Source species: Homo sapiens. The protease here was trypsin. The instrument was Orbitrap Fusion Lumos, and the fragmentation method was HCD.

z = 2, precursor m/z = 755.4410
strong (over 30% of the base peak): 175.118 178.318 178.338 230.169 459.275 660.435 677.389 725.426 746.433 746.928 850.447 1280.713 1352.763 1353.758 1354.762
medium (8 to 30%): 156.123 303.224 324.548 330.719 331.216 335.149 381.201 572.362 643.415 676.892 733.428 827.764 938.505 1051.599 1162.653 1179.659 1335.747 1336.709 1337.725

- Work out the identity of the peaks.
  175.12 (y1) | 660.44 (y3) | 1051.60 (y6) | 1179.66 (y7) | 331.22 (b1) | 459.28 (b2) | 572.36 (b3) | 850.45 (b5) | 1335.75 (b7) | 643.42 (y3-NH3) | 303.22 (a1) | 746.43 (parent-H2O²⁺) | 746.93 (parent-NH3²⁺) | 230.17 (whole tag)

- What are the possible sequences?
  [TMT6plex]-TQLYDK[TMT6plex]QR
ID confidence: good, 95%

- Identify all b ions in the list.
  b1, b2, b3, b5 and b7.

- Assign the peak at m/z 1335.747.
  Ion: b7. m/z: 1335.747. Corresponds to the first 7 residues (TQLYDKQ), charge 1+.

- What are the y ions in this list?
  y1, y3, y6 and y7.